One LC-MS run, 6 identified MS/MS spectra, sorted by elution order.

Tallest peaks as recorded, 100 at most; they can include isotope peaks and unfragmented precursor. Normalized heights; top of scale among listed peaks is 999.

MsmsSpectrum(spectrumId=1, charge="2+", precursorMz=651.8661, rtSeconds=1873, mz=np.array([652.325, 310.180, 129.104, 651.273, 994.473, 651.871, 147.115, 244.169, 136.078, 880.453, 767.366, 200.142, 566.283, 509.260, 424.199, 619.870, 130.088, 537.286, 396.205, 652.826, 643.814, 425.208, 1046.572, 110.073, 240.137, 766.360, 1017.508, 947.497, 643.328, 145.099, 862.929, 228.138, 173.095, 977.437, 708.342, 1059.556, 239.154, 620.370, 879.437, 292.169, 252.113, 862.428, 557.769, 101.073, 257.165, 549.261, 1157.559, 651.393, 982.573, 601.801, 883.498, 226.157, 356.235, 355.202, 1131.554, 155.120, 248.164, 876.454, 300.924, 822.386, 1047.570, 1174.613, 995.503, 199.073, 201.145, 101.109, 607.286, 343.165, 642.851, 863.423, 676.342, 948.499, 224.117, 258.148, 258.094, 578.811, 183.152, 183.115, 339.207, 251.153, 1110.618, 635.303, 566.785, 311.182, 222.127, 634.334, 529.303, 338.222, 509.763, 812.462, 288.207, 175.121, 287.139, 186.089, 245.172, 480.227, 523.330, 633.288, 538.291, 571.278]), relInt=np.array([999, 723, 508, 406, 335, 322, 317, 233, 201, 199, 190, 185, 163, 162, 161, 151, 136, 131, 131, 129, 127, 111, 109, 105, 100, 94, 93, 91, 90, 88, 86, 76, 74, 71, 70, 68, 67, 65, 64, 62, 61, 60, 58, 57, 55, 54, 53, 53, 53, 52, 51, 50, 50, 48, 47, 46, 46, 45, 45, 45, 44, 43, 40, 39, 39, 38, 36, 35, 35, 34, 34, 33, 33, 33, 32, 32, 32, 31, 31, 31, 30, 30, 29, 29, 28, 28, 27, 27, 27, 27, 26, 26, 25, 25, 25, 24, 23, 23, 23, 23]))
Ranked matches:
1. KQVASIM(ox)GVEPK (99%)
Modified residues: oxidation on M7
Chemical formula: C56H99N15O18S
Calculated mass: 1301.7013 Da
Intensity explained: 28%
From protein: Cysteine desulfurase family protein (RAK27_16265, A0AAW9JX89)
Measured neutral mass: 1301.718 Da
Ions assigned: imm(Q) at 101.07, a1 at 101.11, y1-H2O at 129.10, y1-NH3 at 130.09, y1 at 147.12, y2-H2O at 226.16, b2-H2O at 239.15, b2-NH3 at 240.14, y2 at 244.17, y2 M+1 at 245.17, b2 at 257.17, internal VAS at 258.15, b3-H2O at 338.22, b3-NH3 at 339.21, y3-H2O at 355.20, b3 at 356.24, y5 at 529.30, b11^2 at 578.81, precursor-CH4SO^2 at 619.87, precursor-CH4SO^2 M+1 at 620.37, precursor-H2O^2 at 642.85, y6 at 676.34, y8-CH4SO at 812.46, y8 at 876.45, y9-CH4SO at 883.50, y9 at 947.50, y9 M+1 at 948.50, y10-CH4SO at 982.57, y10 at 1046.57, y10 M+1 at 1047.57, b10 at 1059.56, y11 at 1174.61

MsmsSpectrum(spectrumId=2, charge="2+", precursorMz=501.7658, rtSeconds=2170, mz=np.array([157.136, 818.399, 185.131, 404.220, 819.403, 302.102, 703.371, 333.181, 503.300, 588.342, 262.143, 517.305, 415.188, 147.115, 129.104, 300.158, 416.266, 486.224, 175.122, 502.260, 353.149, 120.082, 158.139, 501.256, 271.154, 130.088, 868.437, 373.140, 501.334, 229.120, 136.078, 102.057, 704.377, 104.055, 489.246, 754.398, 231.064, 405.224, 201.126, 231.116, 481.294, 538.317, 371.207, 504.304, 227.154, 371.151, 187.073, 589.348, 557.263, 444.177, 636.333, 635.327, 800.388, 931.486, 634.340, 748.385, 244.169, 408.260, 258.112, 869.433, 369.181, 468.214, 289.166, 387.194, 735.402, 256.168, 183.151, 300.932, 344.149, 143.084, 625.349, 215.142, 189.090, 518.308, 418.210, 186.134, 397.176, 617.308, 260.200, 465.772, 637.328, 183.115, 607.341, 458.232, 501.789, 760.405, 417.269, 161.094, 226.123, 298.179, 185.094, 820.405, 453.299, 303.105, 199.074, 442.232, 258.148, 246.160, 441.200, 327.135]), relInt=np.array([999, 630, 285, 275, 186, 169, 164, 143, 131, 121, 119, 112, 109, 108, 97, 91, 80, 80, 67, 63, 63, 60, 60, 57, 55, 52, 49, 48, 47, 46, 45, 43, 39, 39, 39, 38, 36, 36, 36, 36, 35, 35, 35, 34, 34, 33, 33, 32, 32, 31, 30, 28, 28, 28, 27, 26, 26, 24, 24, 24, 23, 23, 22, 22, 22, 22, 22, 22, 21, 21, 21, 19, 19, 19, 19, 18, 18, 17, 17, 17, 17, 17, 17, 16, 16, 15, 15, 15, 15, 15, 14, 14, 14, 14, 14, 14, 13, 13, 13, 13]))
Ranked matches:
1. ALDDAIAADK (99%)
Modified residues: none
Chemical formula: C42H71N11O17
Calculated mass: 1001.5029 Da
Intensity explained: 70%
From protein: Trypsin-like peptidase domain-containing protein (RAK27_14345, A0AAW9KCJ5)
Measured neutral mass: 1001.517 Da
Ions assigned: y1-H2O at 129.10, y1-NH3 at 130.09, internal AA at 143.08, y1 at 147.12, a2 at 157.14, a2 M+1 at 158.14, b2 at 185.13, b2 M+1 at 186.13, internal DA at 187.07, internal LD-CO at 201.13, internal LD at 229.12, internal DD at 231.06, internal AIA at 256.17, internal AAD at 258.11, y2 at 262.14, b3 at 300.16, internal DDA at 302.10, internal DDA M+1 at 303.11, y3 at 333.18, internal LDD at 344.15, y4-NH3 at 387.19, b4-H2O at 397.18, y4 at 404.22, y4 M+1 at 405.22, b4 at 415.19, a5 at 458.23, b5-H2O at 468.21, b5 at 486.22, y5 at 517.31, y5 M+1 at 518.31, y6 at 588.34, y6 M+1 at 589.35, y7 at 703.37, y7 M+1 at 704.38, y8-H2O at 800.39, y8 at 818.40, y8 M+1 at 819.40, y8 M+2 at 820.41, y9 at 931.49
Probable second peptide in the scan: RNPIGSENMSGLAR, 3+, precursor 501.26. Ions: y1 at 175.12, y2 at 246.16, b2 at 271.15, y4 at 416.27, b4 at 481.29, y5 at 503.30, b5 at 538.32, b6 at 625.35, y6 at 634.34, y7 at 748.39, b7 at 754.40, b8 at 868.44

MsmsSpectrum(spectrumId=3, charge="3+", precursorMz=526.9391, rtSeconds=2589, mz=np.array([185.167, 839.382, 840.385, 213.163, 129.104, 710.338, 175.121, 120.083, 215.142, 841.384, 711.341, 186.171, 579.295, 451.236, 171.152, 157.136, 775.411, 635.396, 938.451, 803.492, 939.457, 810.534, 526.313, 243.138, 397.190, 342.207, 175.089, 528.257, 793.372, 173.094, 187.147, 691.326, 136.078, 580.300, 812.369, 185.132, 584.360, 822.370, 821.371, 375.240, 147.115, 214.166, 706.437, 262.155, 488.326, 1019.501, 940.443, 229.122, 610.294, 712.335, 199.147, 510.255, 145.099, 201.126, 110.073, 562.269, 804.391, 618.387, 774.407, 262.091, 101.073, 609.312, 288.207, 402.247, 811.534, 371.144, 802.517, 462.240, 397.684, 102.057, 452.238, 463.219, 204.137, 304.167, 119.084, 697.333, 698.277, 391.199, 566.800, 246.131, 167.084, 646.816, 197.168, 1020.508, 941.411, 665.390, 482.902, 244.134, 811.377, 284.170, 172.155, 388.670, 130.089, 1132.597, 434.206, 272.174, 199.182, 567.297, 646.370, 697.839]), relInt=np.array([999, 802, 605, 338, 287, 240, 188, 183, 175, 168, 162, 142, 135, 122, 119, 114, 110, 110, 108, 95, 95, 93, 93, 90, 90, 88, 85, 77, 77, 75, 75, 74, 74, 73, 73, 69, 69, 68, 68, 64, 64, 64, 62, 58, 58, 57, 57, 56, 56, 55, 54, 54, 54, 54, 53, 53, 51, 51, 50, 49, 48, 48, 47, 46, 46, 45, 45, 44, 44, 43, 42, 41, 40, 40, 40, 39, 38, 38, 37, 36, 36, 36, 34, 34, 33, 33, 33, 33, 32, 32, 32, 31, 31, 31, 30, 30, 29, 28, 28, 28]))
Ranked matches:
1. M(ox)C(cam)RPNTPAFILSR (90%)
Modified residues: oxidation on M1 and carbamidomethylation on C2
Chemical formula: C67H111N21O19S2
Calculated mass: 1577.7807 Da
Intensity explained: 10%
From protein: HPr kinase/phosphorylase (hprK, A0AAW9JVU7)
Measured neutral mass: 1577.795 Da
Ions assigned: imm(F) at 120.08, y1 at 175.12, y2 at 262.16, y3 at 375.24, b6^2 at 388.67, y7^2 at 402.25, y4 at 488.33, y5 at 635.40, y6 at 706.44, b6-CH4SO at 712.34, y7 at 803.49
Probable second peptide in the scan: LVEMQFER, 2+, precursor 526.27. Ions: b2 at 213.16, y2 at 304.17, b3 at 342.21, y3 at 451.24, y4 at 579.30, y5 at 710.34, y6 at 839.38, y7 at 938.45

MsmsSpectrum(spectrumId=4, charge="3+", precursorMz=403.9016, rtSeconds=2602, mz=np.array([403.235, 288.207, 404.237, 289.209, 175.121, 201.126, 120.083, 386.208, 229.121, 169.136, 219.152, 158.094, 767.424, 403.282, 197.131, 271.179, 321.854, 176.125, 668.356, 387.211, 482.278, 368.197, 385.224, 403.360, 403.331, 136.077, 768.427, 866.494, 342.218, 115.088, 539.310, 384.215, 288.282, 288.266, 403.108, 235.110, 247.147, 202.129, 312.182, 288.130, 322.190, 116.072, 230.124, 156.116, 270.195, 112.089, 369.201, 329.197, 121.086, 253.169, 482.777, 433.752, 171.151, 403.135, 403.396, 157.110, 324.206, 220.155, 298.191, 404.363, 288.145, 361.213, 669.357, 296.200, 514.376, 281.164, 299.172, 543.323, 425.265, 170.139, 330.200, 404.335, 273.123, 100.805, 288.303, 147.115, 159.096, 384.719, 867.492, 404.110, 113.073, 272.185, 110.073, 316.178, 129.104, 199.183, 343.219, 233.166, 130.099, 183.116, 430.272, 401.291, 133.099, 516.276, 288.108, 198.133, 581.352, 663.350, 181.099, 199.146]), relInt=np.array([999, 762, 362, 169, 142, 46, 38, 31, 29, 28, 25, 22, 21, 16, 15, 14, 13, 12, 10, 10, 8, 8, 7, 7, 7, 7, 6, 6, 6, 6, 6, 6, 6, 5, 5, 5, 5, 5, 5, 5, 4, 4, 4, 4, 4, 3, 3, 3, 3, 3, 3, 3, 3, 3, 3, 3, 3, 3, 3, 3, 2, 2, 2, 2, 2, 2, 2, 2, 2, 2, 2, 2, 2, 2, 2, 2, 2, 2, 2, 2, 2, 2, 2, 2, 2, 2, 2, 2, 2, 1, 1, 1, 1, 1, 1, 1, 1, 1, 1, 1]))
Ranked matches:
1. VFPVVENLHR (90%)
Modified residues: none
Chemical formula: C56H88N16O14
Calculated mass: 1208.6666 Da
Intensity explained: 11%
Measured neutral mass: 1208.683 Da
Ions assigned: imm(H) at 110.07, imm(R-NH3) at 112.09, imm(F) at 120.08, imm(F) M+1 at 121.09, y1-H2O at 157.11, y1-NH3 at 158.09, y1-NH3 M+1 at 159.10, y1 at 175.12, y1 M+1 at 176.13, a2 at 219.15, a2 M+1 at 220.16, b2 at 247.15, y2 at 312.18, y6^2 at 384.22, y6^2 M+1 at 384.72, y3 at 425.27, y7^2 at 433.75, y8^2 at 482.28, y8^2 M+1 at 482.78, y4 at 539.31, y5 at 668.36, y5 M+1 at 669.36, y6 at 767.42, y6 M+1 at 768.43, y7 at 866.49, y7 M+1 at 867.49

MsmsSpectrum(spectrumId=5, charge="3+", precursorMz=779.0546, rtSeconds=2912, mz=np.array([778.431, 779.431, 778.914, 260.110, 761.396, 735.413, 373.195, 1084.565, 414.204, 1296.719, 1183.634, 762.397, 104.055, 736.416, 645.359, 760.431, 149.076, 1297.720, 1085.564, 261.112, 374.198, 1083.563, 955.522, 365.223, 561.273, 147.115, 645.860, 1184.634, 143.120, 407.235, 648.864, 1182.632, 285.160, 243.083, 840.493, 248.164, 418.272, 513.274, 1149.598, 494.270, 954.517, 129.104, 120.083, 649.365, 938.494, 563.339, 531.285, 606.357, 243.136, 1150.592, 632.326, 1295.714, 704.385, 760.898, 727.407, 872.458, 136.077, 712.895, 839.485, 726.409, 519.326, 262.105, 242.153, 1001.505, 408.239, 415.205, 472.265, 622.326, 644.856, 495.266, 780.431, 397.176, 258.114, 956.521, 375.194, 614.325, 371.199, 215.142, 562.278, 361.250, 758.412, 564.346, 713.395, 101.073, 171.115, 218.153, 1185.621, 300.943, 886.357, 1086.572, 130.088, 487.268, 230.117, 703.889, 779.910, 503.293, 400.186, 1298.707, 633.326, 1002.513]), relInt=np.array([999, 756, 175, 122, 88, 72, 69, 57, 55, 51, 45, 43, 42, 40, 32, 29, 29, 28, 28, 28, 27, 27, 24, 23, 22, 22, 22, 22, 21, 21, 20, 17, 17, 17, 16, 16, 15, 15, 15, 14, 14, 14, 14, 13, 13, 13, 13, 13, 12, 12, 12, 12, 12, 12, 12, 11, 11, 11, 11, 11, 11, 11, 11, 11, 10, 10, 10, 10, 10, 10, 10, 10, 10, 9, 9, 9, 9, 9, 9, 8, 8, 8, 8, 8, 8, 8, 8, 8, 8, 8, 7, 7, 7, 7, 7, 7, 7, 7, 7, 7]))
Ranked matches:
1. GNQQFHYQFALENGTLNPEK (90%)
Modified residues: none
Chemical formula: C104H151N29O33
Calculated mass: 2334.1029 Da
Intensity explained: 3%
From protein: YceG family protein (RAK27_13150, A0AAW9JY96)
Measured neutral mass: 2334.142 Da
Ions assigned: imm(Q) at 101.07, imm(F) at 120.08, y1-H2O at 129.10, y1-NH3 at 130.09, imm(Y) at 136.08, y1 at 147.12, y7-NH3^2 at 371.20, y7 at 758.41, y8 at 872.46, y9 at 1001.51, y9 M+1 at 1002.51, y11 at 1185.62

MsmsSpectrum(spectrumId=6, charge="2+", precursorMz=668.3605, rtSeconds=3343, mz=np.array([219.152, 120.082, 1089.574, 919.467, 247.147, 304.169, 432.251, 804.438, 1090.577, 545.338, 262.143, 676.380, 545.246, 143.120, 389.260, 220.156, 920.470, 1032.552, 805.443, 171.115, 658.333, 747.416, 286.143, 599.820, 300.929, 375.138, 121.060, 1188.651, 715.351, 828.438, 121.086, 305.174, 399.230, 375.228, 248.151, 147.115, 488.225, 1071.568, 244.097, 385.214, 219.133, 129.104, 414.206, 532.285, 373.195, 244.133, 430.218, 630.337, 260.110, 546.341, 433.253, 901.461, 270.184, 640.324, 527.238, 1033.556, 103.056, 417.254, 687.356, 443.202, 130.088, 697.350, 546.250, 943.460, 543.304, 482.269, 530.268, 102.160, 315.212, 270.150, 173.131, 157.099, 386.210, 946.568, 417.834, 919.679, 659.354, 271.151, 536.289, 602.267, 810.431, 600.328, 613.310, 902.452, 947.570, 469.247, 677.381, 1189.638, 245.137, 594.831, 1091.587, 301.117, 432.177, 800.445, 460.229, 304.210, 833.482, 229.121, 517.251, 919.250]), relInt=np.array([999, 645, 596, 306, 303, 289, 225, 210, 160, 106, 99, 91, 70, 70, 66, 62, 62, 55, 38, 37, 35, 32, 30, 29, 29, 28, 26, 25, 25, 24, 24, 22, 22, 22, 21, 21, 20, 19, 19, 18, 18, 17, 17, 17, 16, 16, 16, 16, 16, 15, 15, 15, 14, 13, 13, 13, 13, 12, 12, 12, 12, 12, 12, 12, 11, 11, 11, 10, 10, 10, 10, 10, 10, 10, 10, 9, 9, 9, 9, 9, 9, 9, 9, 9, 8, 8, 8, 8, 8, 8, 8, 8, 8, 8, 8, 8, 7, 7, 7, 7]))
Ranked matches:
1. FVGLDGAMIGIDK (99%)
Modified residues: none
Chemical formula: C60H98N14O18S
Calculated mass: 1334.6904 Da
Intensity explained: 88%
From protein: Transketolase (tkt, A0AAW9JZU0)
Measured neutral mass: 1334.706 Da
Ions assigned: imm(F) at 120.08, imm(F) M+1 at 121.09, y1-H2O at 129.10, y1-NH3 at 130.09, internal GL-CO at 143.12, y1 at 147.12, internal VG at 157.10, internal GL at 171.12, a2 at 219.15, a2 M+1 at 220.16, internal LD at 229.12, internal DGA at 244.10, y2-H2O at 244.13, internal MI at 245.14, b2 at 247.15, b2 M+1 at 248.15, internal GAM at 260.11, y2 at 262.14, internal VGL at 270.18, internal GLD at 286.14, b3 at 304.17, b3 M+1 at 305.17, internal GAMI at 373.20, internal DGAM at 375.14, y3 at 375.23, internal VGLD at 385.21, a4 at 389.26, internal IGID at 399.23, b4 at 417.25, y4 at 432.25, y4 M+1 at 433.25, b5 at 532.29, y11-H2O^2 at 536.29, y5 at 545.34, y5 M+1 at 546.34, y12^2 at 594.83, precursor-H2O^2 at 659.35, y6 at 676.38, y6 M+1 at 677.38, y7 at 747.42, y8 at 804.44, y8 M+1 at 805.44, y9-H2O at 901.46, y9 at 919.47, y9 M+1 at 920.47, y10 at 1032.55, y10 M+1 at 1033.56, y11-H2O at 1071.57, y11 at 1089.57, y11 M+1 at 1090.58, y11 M+2 at 1091.59, y12 at 1188.65

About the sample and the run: Conditions of this sample: material: bacterial cells; medium: meat simulation medium; time: exponential growth phase. Digest: trypsin. Fragmentation by HCD; spectra measured on Q Exactive HF-X.